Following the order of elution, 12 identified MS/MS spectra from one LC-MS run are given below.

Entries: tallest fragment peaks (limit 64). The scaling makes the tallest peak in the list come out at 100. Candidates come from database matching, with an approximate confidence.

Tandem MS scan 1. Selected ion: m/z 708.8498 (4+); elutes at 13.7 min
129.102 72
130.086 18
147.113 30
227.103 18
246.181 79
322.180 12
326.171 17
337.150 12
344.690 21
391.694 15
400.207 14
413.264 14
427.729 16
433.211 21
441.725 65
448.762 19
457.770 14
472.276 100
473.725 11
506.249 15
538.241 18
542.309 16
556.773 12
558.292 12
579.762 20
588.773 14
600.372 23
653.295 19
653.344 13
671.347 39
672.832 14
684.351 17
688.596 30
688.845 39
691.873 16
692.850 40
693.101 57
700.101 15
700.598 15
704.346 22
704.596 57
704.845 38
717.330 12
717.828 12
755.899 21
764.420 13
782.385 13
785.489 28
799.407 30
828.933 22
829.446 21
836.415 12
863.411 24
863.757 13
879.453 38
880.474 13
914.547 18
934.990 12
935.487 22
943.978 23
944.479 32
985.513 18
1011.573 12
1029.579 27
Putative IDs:
1. RKQEEQM[+15.9949]ETEQQNKDEGKKPEVK | almost certain, 99%
Annotated peaks: 129.102 = y1-H2O, 130.086 = y1-NH3, 147.113 = y1, 227.103 = internal-PE, 246.181 = y2, 326.171 = internal-PEV, 391.694 = b6-NH3++, 400.207 = b6++, 413.264 = b3, 448.762 = y8-H2O++, 457.770 = y8++, 472.276 = y4, 473.725 = b7++, 538.241 = b8++, 542.309 = b4, 579.762 = b9-H2O++, 588.773 = b9++, 600.372 = y5, 653.295 = b10++, 653.344 = b5-H2O, 671.347 = b5, 691.873 = y12-NH3++, 692.850 = precursor-CH4SO++++, 693.101 = precursor-CH4SO++++ iso1, 704.346 = precursor-H2O++++, 704.596 = precursor-NH3++++, 704.845 = precursor-NH3++++ iso1, 717.330 = b11++, 717.828 = b11++ iso1, 755.899 = y13-NH3++, 764.420 = y13++, 782.385 = b6-NH3, 785.489 = y7, 799.407 = b6, 828.933 = y14++, 879.453 = y15++, 943.978 = y16++, 944.479 = y16++ iso1

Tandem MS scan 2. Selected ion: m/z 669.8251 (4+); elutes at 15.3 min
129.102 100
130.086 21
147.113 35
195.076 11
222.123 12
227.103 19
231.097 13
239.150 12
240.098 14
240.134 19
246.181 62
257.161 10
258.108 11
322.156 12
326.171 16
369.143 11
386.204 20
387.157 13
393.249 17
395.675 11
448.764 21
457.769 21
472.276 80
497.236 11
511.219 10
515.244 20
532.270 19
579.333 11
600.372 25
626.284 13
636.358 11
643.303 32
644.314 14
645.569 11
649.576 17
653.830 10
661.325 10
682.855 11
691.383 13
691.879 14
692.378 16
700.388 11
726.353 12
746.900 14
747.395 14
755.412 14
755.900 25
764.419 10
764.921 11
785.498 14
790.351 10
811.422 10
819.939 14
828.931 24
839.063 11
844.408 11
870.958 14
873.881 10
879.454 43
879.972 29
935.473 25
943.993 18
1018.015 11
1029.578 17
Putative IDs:
1. KQEEQM[+15.9949]ETEQQNKDEGKKPEVK | almost certain, 99%
Annotated peaks: 129.102 = y1-H2O, 130.086 = y1-NH3, 147.113 = y1, 227.103 = internal-PE, 231.097 = internal-ET, 239.150 = b2-H2O, 240.098 = internal-QE-H2O, 240.134 = b2-NH3, 246.181 = y2, 257.161 = b2, 258.108 = internal-QE, 322.156 = b5++, 326.171 = internal-PEV, 386.204 = b3, 387.157 = b6-NH3++, 393.249 = y7++, 395.675 = b6++, 448.764 = y8-H2O++, 457.769 = y8++, 472.276 = y4, 497.236 = b4-H2O, 515.244 = b4, 579.333 = y10++, 600.372 = y5, 626.284 = b5-NH3, 636.358 = y11++, 643.303 = b5, 653.830 = precursor-CH4SO++++, 691.383 = y12-H2O++, 691.879 = y12-H2O++ iso1, 692.378 = y12-H2O++ iso2, 700.388 = y12++, 755.412 = y13-H2O++, 755.900 = y13-NH3++, 764.419 = y13++, 764.921 = y13++ iso1, 785.498 = y7, 790.351 = b6, 828.931 = y14++, 879.454 = y15++, 935.473 = y16-NH3++

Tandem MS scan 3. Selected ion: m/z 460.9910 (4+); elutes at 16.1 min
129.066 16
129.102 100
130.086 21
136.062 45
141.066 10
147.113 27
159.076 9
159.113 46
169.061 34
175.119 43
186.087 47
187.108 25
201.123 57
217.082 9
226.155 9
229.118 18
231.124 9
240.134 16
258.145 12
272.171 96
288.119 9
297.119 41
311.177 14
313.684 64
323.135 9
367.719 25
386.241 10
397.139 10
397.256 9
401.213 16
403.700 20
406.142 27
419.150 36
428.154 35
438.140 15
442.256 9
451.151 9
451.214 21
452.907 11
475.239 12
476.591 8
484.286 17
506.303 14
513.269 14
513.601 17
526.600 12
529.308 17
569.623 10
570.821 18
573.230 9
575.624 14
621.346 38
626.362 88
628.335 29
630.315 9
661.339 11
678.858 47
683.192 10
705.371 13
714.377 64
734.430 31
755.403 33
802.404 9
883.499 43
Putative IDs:
1. VEGQATDEKKEPKEPR | almost certain, 99%
Annotated peaks: 175.119 = y1, 186.087 = internal-GQ, 201.123 = a2, 217.082 = internal-TD, 226.155 = internal-PK, 229.118 = b2, 258.145 = a3, 272.171 = y2, 288.119 = internal-ATD, 313.684 = y5++, 386.241 = internal-EKK, 401.213 = y3, 442.256 = y7++, 452.907 = y11+++, 476.591 = y12+++, 506.303 = y8++, 529.308 = y4, 570.821 = y9++, 626.362 = y5, 628.335 = y10++, 678.858 = y11++, 705.371 = y12-H2O++, 714.377 = y12++, 755.403 = y6, 883.499 = y7

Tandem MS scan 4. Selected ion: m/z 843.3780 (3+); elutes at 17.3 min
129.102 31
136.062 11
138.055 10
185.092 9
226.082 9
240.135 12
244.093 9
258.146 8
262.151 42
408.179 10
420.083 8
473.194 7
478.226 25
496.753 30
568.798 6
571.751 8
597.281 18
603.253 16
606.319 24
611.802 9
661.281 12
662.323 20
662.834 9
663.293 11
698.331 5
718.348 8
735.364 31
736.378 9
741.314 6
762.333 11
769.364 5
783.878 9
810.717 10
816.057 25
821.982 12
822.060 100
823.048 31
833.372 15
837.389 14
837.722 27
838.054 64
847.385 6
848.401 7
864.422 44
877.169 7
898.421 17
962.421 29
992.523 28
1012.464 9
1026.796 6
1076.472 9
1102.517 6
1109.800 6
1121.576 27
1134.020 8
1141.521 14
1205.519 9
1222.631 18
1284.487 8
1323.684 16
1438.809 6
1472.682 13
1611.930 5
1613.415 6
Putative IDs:
1. RM[+15.9949]QNDTAENETTEKEEKSESR | almost certain, 99%
Annotated peaks: 262.151 = y2, 408.179 = b7-H2O++, 473.194 = b8-NH3++, 478.226 = y4, 496.753 = y8++, 597.281 = b5-CH4SO, 603.253 = b10++, 606.319 = y5, 611.802 = y10++, 661.281 = b5, 662.323 = y11++, 698.331 = b6-CH4SO, 718.348 = y6-NH3, 735.364 = y6, 762.333 = b6, 769.364 = b7-CH4SO, 783.878 = y13++, 833.372 = b7, 837.389 = precursor-H2O+++, 837.722 = precursor-NH3+++, 838.054 = precursor-NH3+++ iso1, 847.385 = y7-NH3, 848.401 = y14++, 864.422 = y7, 962.421 = b8, 992.523 = y8, 1076.472 = b9, 1134.020 = b19++

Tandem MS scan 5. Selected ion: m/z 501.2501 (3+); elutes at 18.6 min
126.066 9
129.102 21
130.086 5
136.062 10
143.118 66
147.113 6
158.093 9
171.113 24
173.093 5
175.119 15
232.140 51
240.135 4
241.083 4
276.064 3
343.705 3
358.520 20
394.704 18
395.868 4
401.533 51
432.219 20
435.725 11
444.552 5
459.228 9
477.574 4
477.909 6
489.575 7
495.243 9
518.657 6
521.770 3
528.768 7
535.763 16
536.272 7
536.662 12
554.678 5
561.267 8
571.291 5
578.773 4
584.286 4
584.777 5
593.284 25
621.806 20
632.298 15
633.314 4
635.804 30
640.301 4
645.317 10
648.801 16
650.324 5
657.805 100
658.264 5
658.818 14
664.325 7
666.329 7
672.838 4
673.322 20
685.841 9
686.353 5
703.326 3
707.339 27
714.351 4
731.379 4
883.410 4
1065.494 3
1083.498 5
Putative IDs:
1. AVEERERAEAEGR | almost certain, 99%
Annotated peaks: 143.118 = a2, 158.093 = y1-NH3, 171.113 = b2, 175.119 = y1, 232.140 = y2, 394.704 = y7++, 401.533 = y10+++, 432.219 = y4, 435.725 = b7++, 444.552 = y11+++, 459.228 = y8++, 477.574 = y12+++, 477.909 = y12+++ iso1, 495.243 = precursor-H2O+++, 528.768 = y9-NH3++, 535.763 = b9++, 561.267 = y5, 571.291 = b10++, 593.284 = y10-NH3++, 632.298 = y6, 635.804 = b11++, 657.805 = y11-NH3++, 664.325 = b12++, 707.339 = y12-NH3++, 714.351 = b6

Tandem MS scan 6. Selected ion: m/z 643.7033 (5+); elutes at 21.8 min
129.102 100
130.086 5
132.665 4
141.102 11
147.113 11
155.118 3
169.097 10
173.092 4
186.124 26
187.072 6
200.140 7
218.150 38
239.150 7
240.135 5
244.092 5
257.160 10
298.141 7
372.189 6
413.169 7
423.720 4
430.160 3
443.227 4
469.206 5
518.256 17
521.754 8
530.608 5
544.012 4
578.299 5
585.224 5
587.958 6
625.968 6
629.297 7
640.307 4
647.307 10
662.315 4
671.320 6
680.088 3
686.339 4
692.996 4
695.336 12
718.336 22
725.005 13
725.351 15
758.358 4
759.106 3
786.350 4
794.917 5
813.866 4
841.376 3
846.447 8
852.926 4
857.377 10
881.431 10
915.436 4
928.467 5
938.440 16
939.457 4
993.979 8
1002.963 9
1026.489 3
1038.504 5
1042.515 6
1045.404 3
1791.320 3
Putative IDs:
1. GKADAGKEGNNPAEN[+0.9840]GDAKTDQAQKAEGAGDAK | highly likely, 90%
Annotated peaks: 129.102 = y1-H2O, 130.086 = y1-NH3, 147.113 = y1, 169.097 = b2-NH3, 186.124 = b2, 187.072 = internal-AD, 200.140 = y2-H2O, 218.150 = y2, 239.150 = b3-H2O, 240.135 = b3-NH3, 244.092 = internal-DQ, 257.160 = b3, 298.141 = internal-PAE, 372.189 = b4, 413.169 = internal-PAEN[+0.9840], 423.720 = y9++, 443.227 = b5, 518.256 = y6, 521.754 = b11++, 578.299 = y12-H2O++, 625.968 = y19+++, 629.297 = y7-H2O, 640.307 = precursor-NH3^5, 647.307 = y7, 686.339 = y14-H2O++, 695.336 = y14++, 718.336 = y8, 725.005 = y22+++, 813.866 = b17++, 846.447 = y9, 938.440 = y19++, 1002.963 = y20++

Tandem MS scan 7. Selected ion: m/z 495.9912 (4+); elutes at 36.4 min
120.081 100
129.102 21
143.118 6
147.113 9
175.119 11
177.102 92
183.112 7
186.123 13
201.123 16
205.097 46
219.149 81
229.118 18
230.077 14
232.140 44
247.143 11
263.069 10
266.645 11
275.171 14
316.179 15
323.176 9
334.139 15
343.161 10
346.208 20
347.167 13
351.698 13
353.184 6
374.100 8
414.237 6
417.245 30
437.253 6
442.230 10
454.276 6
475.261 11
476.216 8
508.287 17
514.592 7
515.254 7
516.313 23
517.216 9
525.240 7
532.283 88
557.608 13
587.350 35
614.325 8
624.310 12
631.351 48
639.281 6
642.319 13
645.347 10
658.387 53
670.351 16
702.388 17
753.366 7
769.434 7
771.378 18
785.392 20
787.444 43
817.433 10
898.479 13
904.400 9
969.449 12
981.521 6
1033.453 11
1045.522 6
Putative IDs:
1. FVEGAREVEM[+15.9949]DAVGKDGR | highly likely, 90%
Annotated peaks: 120.081 = immonium F, 175.119 = y1, 219.149 = a2, 232.140 = y2, 247.143 = b2, 266.645 = y5++, 316.179 = y6++, 343.161 = internal-DAVG, 347.167 = y3, 351.698 = y7++, 475.261 = y4, 515.254 = y5-NH3, 532.283 = y5, 614.325 = y6-NH3, 631.351 = y6, 702.388 = y7, 771.378 = b7-H2O

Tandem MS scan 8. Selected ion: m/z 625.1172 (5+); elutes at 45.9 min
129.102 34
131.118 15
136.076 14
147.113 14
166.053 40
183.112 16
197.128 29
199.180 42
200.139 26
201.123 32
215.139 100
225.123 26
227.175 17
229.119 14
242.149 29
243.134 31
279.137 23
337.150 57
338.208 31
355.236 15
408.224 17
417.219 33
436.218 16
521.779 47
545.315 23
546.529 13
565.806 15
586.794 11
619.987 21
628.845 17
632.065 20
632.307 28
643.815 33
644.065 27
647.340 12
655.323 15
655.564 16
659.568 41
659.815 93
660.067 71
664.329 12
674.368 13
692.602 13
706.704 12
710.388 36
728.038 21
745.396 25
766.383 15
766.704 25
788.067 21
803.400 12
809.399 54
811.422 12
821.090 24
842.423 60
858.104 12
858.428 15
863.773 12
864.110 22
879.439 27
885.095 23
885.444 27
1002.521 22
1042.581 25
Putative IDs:
1. EILLQVEDERKM[+15.9949]AEQYKEQAEKGNAR | highly likely, 90%
Annotated peaks: 136.076 = immonium Y, 215.139 = a2, 225.123 = b2-H2O, 243.134 = b2, 338.208 = b3-H2O, 355.236 = internal-LLQ, 417.219 = y4, 545.315 = y5, 565.806 = y10++, 647.340 = y11++, 674.368 = y6, 728.038 = y18+++, 745.396 = y7, 766.383 = y19+++, 809.399 = y20+++, 811.422 = y14++, 842.423 = y21+++, 885.095 = y22+++, 1002.521 = y9

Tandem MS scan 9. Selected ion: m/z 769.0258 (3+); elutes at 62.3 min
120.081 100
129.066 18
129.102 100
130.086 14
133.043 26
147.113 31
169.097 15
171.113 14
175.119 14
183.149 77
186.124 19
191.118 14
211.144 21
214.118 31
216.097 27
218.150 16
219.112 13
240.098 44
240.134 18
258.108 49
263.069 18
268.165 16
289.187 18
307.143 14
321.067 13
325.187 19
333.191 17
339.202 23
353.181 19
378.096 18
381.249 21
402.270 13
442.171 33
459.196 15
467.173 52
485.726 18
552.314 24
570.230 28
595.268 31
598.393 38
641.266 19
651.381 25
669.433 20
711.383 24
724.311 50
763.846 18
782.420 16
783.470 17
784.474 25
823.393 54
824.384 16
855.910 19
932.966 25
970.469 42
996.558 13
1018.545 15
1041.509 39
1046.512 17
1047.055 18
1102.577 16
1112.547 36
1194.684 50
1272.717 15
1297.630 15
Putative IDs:
1. EQLKAVM[+15.9949]DDFAAFVEKC[+57.0215]C[+57.0215]K | highly likely, 90%
Annotated peaks: 120.081 = immonium F, 129.102 = y1-H2O, 130.086 = y1-NH3, 133.043 = immonium C(cam), 147.113 = y1, 240.098 = b2-H2O, 258.108 = b2, 307.143 = y2, 353.181 = b3-H2O, 378.096 = internal-M[+15.9949]DD, 467.173 = y3, 485.726 = y7++, 552.314 = b5-H2O, 595.268 = y4, 651.381 = b6-H2O, 724.311 = y5, 855.910 = b15++

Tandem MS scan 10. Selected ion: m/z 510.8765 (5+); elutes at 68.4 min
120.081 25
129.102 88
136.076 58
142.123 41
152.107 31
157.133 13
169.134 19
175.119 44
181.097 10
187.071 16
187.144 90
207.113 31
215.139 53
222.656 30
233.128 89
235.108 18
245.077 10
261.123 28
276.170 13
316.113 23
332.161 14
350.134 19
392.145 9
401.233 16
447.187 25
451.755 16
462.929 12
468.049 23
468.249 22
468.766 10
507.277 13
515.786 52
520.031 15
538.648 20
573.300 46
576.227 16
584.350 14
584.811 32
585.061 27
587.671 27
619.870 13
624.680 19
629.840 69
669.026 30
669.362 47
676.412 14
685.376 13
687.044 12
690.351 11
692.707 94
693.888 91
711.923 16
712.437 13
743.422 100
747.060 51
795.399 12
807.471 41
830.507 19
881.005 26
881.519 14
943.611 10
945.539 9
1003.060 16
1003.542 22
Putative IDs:
1. LTPYADEFKVKIDQTVEELRR | almost certain, 99%
Annotated peaks: 120.081 = immonium F, 136.076 = immonium Y, 175.119 = y1, 187.071 = internal-AD, 187.144 = a2, 207.113 = internal-YA-CO, 215.139 = b2, 222.656 = y3++, 233.128 = internal-PY-CO, 235.108 = internal-YA, 245.077 = internal-DE, 261.123 = internal-PY, 276.170 = internal-FK, 316.113 = internal-ADE, 332.161 = internal-PYA, 350.134 = internal-YAD, 392.145 = internal-DEF, 401.233 = y6++, 447.187 = internal-PYAD, 451.755 = y7++, 462.929 = y11+++, 468.049 = y19^5, 468.249 = y19^5 iso1, 507.277 = precursor-H2O^5, 515.786 = y8++, 538.648 = y13+++, 573.300 = y9++, 576.227 = internal-PYADE, 587.671 = y14+++, 629.840 = y10++, 669.026 = y16+++, 669.362 = y16+++ iso1, 692.707 = y17+++, 693.888 = y11++, 743.422 = y12++, 747.060 = y18+++, 807.471 = y13++, 881.005 = y14++

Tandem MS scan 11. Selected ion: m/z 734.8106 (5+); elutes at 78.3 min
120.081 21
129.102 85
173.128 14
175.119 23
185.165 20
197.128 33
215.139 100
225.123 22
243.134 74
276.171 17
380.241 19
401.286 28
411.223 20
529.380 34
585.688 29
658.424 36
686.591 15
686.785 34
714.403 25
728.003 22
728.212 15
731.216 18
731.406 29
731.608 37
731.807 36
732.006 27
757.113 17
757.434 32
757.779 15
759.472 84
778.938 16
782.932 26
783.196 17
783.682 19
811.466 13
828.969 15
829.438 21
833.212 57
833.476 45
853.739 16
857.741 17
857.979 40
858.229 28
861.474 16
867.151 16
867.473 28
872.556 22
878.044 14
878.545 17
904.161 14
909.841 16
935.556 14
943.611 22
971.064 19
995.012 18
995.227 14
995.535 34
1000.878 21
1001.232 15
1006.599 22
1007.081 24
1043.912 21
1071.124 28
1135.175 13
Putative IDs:
1. ELVSLKQEQQAFKEAADTERLALQALTEKLLR | highly likely, 90%
Annotated peaks: 120.081 = immonium F, 175.119 = y1, 215.139 = a2, 225.123 = b2-H2O, 243.134 = b2, 276.171 = internal-FK, 380.241 = y6++, 401.286 = y3, 411.223 = b4-H2O, 529.380 = y4, 585.688 = y15+++, 658.424 = y5, 714.403 = y19+++, 731.216 = precursor-H2O^5, 731.406 = precursor-NH3^5, 731.608 = precursor-NH3^5 iso1, 731.807 = precursor-NH3^5 iso2, 732.006 = precursor-NH3^5 iso3, 759.472 = y6, 829.438 = b22+++, 872.556 = y7, 971.064 = y17++, 1000.878 = y26+++

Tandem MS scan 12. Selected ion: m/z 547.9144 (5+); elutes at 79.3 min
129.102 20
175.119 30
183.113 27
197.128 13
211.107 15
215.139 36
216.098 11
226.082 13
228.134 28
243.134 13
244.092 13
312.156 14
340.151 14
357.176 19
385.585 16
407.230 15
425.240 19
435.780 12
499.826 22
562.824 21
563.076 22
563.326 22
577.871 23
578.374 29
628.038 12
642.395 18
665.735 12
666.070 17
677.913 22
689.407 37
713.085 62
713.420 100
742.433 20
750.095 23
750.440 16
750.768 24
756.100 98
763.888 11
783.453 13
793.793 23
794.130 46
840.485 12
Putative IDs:
1. LNEIEAALRELEAEGVKLELALRR | almost certain, 99%
Annotated peaks: 175.119 = y1, 211.107 = b2-NH3, 215.139 = internal-EI-CO, 216.098 = internal-NE-CO, 226.082 = internal-NE-H2O, 228.134 = b2, 243.134 = internal-EI, 244.092 = internal-NE, 340.151 = b3-NH3, 357.176 = b3, 385.585 = y10+++, 435.780 = y7++, 499.826 = y8++, 577.871 = y10++, 578.374 = y10++ iso1, 628.038 = y16+++, 642.395 = y11++, 665.735 = y17+++, 666.070 = y17+++ iso1, 677.913 = y12++, 689.407 = y18+++, 713.085 = y19+++, 713.420 = y19+++ iso1, 742.433 = y13++, 756.100 = y20+++, 793.793 = y21+++, 794.130 = y21+++ iso1

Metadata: The sample is from Homo sapiens. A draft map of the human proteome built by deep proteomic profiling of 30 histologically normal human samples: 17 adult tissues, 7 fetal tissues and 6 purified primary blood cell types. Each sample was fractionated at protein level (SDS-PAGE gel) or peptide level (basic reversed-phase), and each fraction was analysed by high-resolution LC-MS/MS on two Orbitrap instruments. Conditions of this sample: clinical group: histologically normal; time: fetal; material: gut; extract: basic reversed-phase peptide fractionation; method: basic reversed-phase fractionation, LTQ Orbitrap Elite; fraction: 01. Protein digestion was performed with trypsin. Fragmentation type: HCD.